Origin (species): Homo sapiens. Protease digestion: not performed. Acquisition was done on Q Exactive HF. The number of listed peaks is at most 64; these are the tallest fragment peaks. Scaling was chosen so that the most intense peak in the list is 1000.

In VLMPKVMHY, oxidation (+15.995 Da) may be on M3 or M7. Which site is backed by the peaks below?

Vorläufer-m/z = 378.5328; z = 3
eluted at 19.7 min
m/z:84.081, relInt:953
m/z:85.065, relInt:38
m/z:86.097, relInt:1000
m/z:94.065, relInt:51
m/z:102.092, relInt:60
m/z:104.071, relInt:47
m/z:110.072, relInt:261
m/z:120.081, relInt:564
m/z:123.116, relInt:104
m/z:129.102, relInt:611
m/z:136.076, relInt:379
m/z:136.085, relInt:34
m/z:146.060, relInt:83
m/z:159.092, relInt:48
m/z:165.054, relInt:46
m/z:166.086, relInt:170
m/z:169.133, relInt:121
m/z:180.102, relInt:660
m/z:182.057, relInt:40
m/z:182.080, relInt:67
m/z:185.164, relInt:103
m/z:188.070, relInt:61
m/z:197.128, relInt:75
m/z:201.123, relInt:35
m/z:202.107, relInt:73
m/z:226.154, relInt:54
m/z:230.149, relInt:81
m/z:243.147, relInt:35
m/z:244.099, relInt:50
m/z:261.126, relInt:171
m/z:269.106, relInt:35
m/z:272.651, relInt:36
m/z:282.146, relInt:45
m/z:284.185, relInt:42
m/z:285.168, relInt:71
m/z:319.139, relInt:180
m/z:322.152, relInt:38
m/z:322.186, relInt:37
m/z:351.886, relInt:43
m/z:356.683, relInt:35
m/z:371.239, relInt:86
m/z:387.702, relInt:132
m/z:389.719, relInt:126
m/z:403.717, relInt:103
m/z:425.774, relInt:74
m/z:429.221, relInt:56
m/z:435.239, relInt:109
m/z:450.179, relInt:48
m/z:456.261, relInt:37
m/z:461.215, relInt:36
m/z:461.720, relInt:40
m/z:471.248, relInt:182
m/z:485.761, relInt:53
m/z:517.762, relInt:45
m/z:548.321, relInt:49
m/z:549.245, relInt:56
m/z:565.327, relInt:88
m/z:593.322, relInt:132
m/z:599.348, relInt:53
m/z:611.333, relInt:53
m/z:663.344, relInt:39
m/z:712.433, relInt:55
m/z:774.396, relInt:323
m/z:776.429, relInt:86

Checked against y6^2 at 387.702, y4 at 549.245 and y6 at 774.396: M3 fits, no fit for M7. So it is M3: VLM(+15.99)PKVMHY.

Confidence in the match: almost certain
Fragment ions:
mz,ion
84.081,imm K-17
86.097,imm L/I
110.072,imm H
136.076,imm Y
182.080,y1
185.164,a2
319.139,y2
387.702,y6^2
429.221,y7-64^2
450.179,y3
456.261,int PKVM
461.215,y7^2
461.720,y7^2 M+1
485.761,y8-64^2
517.762,y8^2
549.245,y4
593.322,int PKVMH
774.396,y6